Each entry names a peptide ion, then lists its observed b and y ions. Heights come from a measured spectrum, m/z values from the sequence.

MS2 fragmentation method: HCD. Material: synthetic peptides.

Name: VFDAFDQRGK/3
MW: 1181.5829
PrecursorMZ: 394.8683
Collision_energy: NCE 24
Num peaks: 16
147.113 4 y1
204.134 1 y2
244.651 6 y4 2+
247.144 8 b2
302.164 1 y5 2+
360.235 2 y3
362.171 3 b3
375.698 20 y6 2+
411.217 38 y7 2+
468.730 98 y8 2+
488.294 18 y4
542.265 100 y9 2+
603.321 23 y5
750.389 19 y6
821.426 10 y7
936.453 4 y8

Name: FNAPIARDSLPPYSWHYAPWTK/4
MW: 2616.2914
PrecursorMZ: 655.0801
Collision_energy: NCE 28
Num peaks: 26
147.113 13 y1
248.160 7 y2
262.119 63 b2
333.156 16 b3
451.730 9 y7 2+
511.582 24 y12 3+
531.293 11 y4
543.293 3 b5
544.769 4 y8 2+
602.330 9 y5
640.343 6 b12 2+
692.343 6 y17 3+
718.343 17 y11 2+
730.037 10 y18 3+
762.388 100 y19 3+
765.393 17 y6
766.870 64 y12 2+
786.067 77 y20 3+
824.082 30 y21 3+
824.403 46 b21 3+
902.452 6 y7
972.490 3 b9
1085.574 6 b10
1143.079 3 y19 2+
1175.563 4 y9
1338.627 3 y10

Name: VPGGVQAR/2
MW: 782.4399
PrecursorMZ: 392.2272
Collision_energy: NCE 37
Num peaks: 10
175.119 12 y1
197.128 1 b2
246.156 3 y2
311.171 3 b4
342.693 18 y7 2+
374.215 8 y3
473.283 3 y4
530.305 20 y5
587.326 100 y6
684.379 14 y7

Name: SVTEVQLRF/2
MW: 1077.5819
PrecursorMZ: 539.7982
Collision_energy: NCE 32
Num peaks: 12
166.086 5 y1
187.108 27 b2
288.155 6 b3
322.187 7 y2
331.703 2 y5 2+
417.198 3 b4
435.271 12 y3
446.748 1 y7 2+
563.330 30 y4
662.398 50 y5
791.441 29 y6
892.489 100 y7

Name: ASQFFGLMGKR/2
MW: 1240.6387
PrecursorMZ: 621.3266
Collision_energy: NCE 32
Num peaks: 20
159.076 9 b2
175.119 49 y1
287.135 23 b3
303.214 4 y2
331.194 3 y6 2+
360.235 17 y3
404.729 5 y7 2+
434.203 17 b4
478.263 12 y8 2+
491.276 27 y4
534.271 11 b10 2+
542.292 8 y9 2+
581.272 3 b5
585.808 20 y10 2+
604.360 11 y5
638.293 2 b6
661.381 97 y6
808.450 100 y7
955.518 69 y8
1083.577 8 y9

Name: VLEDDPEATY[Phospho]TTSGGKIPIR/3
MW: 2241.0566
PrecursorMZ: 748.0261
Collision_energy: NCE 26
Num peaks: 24
175.119 3 y1
213.160 35 b2
342.202 6 b3
385.256 17 y3
414.259 1 y8 2+
457.229 4 b4
498.340 3 y4
515.306 2 y10 2+
572.256 11 b5
636.821 4 y11 2+
687.345 9 y12 2+
722.863 15 y13 2+
740.478 3 y7
787.385 6 y14 2+
835.911 100 y15 2+
893.425 23 y16 2+
928.557 2 y9
950.938 37 y17 2+
1015.459 57 y18 2+
1029.605 4 y10
1072.001 9 y19 2+
1272.635 2 y11
1373.682 3 y12
1444.720 1 y13

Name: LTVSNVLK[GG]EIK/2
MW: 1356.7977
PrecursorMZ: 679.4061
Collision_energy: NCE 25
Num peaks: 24
147.113 29 y1
215.139 40 b2
260.197 15 y2
314.207 4 b3
389.239 20 y3
401.239 10 b4
479.290 3 y7 2+
515.282 5 b5
522.806 12 y8 2+
549.811 1 b9 2+
572.340 75 y9 2+
614.351 20 b6
622.864 38 y10 2+
631.377 35 y4
727.435 5 b7
744.461 67 y5
843.530 24 y6
957.573 38 y7
969.573 11 b8
1044.605 100 y8
1098.615 9 b9
1143.673 52 y9
1211.699 19 b10
1244.721 7 y10

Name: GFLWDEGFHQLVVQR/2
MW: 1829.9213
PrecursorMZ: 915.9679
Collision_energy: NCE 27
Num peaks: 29
175.119 29 y1
205.097 16 b2
303.178 55 y2
318.181 43 b3
402.246 78 y3
440.262 20 y7 2+
501.314 36 y4
504.261 14 b4
606.828 39 y10 2+
614.398 37 y5
619.287 15 b5
664.341 34 y11 2+
742.457 45 y6
748.330 16 b6
757.381 100 y12 2+
813.923 71 y13 2+
879.516 83 y7
887.457 17 y14 2+
1026.584 29 y8
1083.606 69 y9
1089.479 24 b9
1212.648 48 y10
1217.537 35 b10
1327.675 71 y11
1330.621 27 b11
1429.690 42 b12
1513.755 42 y12
1528.758 17 b13
1656.817 16 b14

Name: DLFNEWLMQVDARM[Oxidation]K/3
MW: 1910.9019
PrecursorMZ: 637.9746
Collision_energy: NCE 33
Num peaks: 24
147.113 8 y1
229.118 100 b2
294.148 5 y2
368.195 12 y6 2+
376.187 10 b3
432.224 8 y7 2+
450.249 12 y3
490.230 4 b4
497.744 31 y8 2+
521.286 56 y4
554.286 38 y9 2+
619.272 8 b5
636.313 51 y5
647.326 54 y10 2+
711.847 38 y11 2+
735.382 44 y6
768.869 55 y12 2+
805.352 3 b6
842.403 70 y13 2+
863.440 63 y7
994.481 82 y8
1107.565 39 y9
1276.603 2 b10
1293.644 10 y10

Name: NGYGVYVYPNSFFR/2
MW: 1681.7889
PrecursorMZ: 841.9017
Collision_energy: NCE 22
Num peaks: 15
175.119 3 y1
335.135 21 b3
392.156 15 b4
491.225 24 b5
654.288 6 b6
753.357 15 b7
756.370 6 y12 2+
767.383 64 y6
784.880 3 y13 2+
916.420 3 b8
930.447 76 y7
1029.515 45 y8
1192.579 100 y9
1291.647 12 y10
1348.668 36 y11

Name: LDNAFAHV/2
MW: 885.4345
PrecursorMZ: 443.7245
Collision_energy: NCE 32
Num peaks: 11
118.086 3 y1
229.118 35 b2
237.129 8 y4 2+
255.145 100 y2
326.182 45 y3
343.161 8 b3
414.198 2 b4
473.251 22 y4
544.288 18 y5
658.331 36 y6
773.358 47 y7